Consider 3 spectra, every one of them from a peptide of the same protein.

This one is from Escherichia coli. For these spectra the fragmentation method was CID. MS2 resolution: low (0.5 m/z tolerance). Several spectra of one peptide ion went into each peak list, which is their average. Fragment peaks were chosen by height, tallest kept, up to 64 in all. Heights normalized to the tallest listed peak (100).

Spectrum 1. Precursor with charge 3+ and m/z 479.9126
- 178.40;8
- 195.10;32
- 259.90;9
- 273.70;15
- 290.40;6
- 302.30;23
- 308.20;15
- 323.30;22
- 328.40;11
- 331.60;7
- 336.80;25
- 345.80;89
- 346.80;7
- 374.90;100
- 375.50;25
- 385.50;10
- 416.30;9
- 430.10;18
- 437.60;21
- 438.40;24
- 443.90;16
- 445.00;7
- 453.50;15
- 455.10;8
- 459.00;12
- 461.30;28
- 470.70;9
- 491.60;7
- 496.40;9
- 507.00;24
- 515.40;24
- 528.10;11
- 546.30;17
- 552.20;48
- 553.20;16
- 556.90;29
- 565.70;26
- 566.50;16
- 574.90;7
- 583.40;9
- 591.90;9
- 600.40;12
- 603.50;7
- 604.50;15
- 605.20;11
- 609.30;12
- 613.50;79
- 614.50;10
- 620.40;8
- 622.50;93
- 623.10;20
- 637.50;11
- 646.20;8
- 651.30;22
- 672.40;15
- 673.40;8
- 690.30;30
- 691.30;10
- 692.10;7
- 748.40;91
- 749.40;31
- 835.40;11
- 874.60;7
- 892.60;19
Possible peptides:
#1 GHLTHGSPVNFSGK (prob. 99%)
Fragment matches:
195.10: b2
273.70: b5(2+)
302.30: b6(2+)
308.20: b3
336.80: b7-H2O(2+)
345.80: b7(2+)
374.90: y7(2+)
443.90: b9(2+)
515.40: y10(2+)
546.30: b5
552.20: y5
553.20: y5 iso1
603.50: b6
613.50: y12-H2O(2+)
622.50: y12(2+)
637.50: b13-H2O(2+)
646.20: b13(2+)
651.30: y6
690.30: b7
691.30: b7 iso1
748.40: y7
749.40: y7 iso1
835.40: y8
892.60: y9

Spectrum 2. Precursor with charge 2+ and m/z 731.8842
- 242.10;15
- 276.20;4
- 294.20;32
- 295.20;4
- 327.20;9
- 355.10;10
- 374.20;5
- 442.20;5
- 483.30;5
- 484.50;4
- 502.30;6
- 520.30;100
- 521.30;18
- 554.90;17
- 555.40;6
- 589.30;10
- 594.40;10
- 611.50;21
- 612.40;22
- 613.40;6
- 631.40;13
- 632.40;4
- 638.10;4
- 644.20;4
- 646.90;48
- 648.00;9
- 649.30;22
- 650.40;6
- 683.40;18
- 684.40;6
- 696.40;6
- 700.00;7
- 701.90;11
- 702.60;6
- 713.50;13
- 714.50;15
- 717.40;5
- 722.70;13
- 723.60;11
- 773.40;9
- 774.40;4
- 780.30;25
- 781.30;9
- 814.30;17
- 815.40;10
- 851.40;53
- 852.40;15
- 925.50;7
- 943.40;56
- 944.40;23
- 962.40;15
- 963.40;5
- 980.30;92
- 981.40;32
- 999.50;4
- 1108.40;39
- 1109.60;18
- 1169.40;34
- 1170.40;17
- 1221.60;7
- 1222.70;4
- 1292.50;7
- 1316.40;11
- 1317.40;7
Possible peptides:
#1 AVALKEAMEPEFK (prob. 99%)
Fragment matches:
242.10: b3
276.20: y2-H2O
294.20: y2
327.20: a4
355.10: b4
483.30: b5
502.30: y4-H2O
520.30: y4
521.30: y4 iso1
554.90: y9(2+)
594.40: b6-H2O
611.50: y10(2+)
612.40: b6
613.40: b6 iso1
631.40: y5-H2O
632.40: y5-H2O iso1
646.90: y11(2+)
649.30: y5
650.40: y5 iso1
683.40: b7
684.40: b7 iso1
696.40: y12(2+)
722.70: precursor-H2O(2+)
780.30: y6
781.30: y6 iso1
814.30: b8
815.40: b8 iso1
851.40: y7
852.40: y7 iso1
925.50: b9-H2O
943.40: b9
944.40: b9 iso1
962.40: y8-H2O
980.30: y8
981.40: y8 iso1
1108.40: y9
1109.60: y9 iso1
1169.40: b11
1170.40: b11 iso1
1221.60: y10
1222.70: y10 iso1
1292.50: y11
1316.40: b12
1317.40: b12 iso1

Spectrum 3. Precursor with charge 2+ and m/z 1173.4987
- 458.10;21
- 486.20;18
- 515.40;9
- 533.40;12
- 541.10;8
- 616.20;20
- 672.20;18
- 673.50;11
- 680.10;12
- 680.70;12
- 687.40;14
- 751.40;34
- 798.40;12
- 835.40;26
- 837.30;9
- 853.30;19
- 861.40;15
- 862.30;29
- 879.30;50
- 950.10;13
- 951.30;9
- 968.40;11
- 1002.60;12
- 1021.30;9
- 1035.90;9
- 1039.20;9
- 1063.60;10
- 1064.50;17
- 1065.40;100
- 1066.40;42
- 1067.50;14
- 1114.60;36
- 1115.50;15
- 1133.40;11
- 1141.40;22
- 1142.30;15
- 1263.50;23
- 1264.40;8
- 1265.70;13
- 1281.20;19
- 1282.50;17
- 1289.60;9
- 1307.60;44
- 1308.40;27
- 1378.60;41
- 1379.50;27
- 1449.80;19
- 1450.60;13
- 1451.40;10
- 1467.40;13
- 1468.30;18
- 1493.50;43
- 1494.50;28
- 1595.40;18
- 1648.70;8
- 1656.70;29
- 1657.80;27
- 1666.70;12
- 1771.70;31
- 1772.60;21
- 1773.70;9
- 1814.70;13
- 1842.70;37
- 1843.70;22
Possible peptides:
#1 EM[Oxidation]NIADYDAELWQAM[Oxidation]EQEK (prob. 99%)
Fragment matches:
486.20: b4-H2O
672.20: b6-H2O
751.40: y6
853.30: b7
861.40: y7-H2O
862.30: y7-NH3
879.30: y7
968.40: b8
1021.30: b9-H2O
1065.40: y8
1066.40: y8 iso1
1263.50: b11-H2O
1264.40: b11-H2O iso1
1307.60: y10
1308.40: y10 iso1
1378.60: y11
1379.50: y11 iso1
1493.50: y12
1494.50: y12 iso1
1648.70: b14-H2O
1656.70: y13
1657.80: y13 iso1
1666.70: b14
1771.70: y14
1772.60: y14 iso1
1842.70: y15
1843.70: y15 iso1

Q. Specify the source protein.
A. Serine hydroxymethyltransferase (glyA, P0A825).

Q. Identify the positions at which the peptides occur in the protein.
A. EMNIADYDAELWQAMEQEK (5-23), GHLTHGSPVNFSGK (125-138), AVALKEAMEPEFK (273-285).

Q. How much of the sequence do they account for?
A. Of the 417 residues in the protein, the peptides cover 46, or 11%.